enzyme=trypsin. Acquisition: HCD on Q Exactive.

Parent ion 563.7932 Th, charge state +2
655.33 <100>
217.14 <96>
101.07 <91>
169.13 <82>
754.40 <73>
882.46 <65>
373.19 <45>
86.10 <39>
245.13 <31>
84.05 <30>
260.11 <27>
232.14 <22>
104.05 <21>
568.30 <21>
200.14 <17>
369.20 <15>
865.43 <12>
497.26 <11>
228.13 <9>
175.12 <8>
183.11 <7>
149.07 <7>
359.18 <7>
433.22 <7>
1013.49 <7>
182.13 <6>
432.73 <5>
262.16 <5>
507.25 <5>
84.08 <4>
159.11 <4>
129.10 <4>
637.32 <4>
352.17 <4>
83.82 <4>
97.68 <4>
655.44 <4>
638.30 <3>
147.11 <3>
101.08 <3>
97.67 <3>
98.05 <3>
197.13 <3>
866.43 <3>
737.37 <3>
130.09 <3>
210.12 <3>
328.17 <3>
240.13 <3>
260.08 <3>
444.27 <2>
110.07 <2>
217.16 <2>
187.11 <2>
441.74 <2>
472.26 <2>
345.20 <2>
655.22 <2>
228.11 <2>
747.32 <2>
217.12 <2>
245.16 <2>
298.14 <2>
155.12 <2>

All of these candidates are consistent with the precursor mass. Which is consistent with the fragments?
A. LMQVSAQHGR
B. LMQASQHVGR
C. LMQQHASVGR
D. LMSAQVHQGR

LMQVSAQHGR, choice A.

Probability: 99%
Peak identities: imm Q-NH3 = 84.05, imm L/I = 86.10, imm Q = 101.07, imm M = 104.05, imm H = 110.07, internal-VS-CO = 159.11, y1 = 175.12, internal-VS = 187.11, internal-QV-CO = 200.14, a2 = 217.14, internal-QV = 228.13, y2 = 232.14, b2 = 245.13, internal-MQ = 260.11, y6++ = 328.17, a3 = 345.20, y3-NH3 = 352.17, internal-MQV = 359.18, y3 = 369.20, b3 = 373.19, y8-H2O++ = 432.73, y8-NH3++ = 433.22, y8++ = 441.74, a4 = 444.27, b4 = 472.26, y4 = 497.26, y9++ = 507.25, y5 = 568.30, y6-H2O = 637.32, y6-NH3 = 638.30, y6 = 655.33, y7-NH3 = 737.37, y7 = 754.40, y8-NH3 = 865.43, y8 = 882.46, y9 = 1013.49